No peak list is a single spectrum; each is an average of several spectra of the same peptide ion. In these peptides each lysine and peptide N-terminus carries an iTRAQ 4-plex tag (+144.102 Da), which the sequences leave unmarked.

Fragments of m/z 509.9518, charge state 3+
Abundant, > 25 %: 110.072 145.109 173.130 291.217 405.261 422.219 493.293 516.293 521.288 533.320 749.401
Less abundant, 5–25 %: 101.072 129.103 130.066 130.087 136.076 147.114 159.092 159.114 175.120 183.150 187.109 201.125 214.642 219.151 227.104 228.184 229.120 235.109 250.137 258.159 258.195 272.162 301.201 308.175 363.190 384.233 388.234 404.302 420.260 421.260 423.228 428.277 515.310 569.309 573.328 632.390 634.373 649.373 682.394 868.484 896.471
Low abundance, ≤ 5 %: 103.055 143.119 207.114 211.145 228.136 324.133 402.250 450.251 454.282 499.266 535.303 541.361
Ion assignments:
- y1 +K, 291.217
- y2 +N, 405.261
- y3 +Q, 533.320
- y4 +V, 632.390
- b1 +Y, 308.175
- b2 +N, 422.219
- b3 +V, 521.288
- b4 +I, 634.373
- b5 +D, 749.401
- b6 +F, 896.471
- y2-NH3, 388.234
- y3-H2O, 515.310
- y3-NH3, 516.293
- a3, 493.293
- a6, 868.484
- int. ID-CO, 201.125
- int. VQ, 228.136
- int. ID, 229.120
- immonium Q, 101.072
- immonium Y, 136.076
- intact tag, 145.109
- b2 M+1, 423.228
Best hit: YNVIDFVQNK, probability 0.99
PTMs: only the fixed ones
Formula: C65[13C]6H110N16[15N]2O19
Calculated monoisotopic mass: 1526.8337 Da

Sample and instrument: Organism(s): Plasmodium falciparum. The fragmentation method was HCD.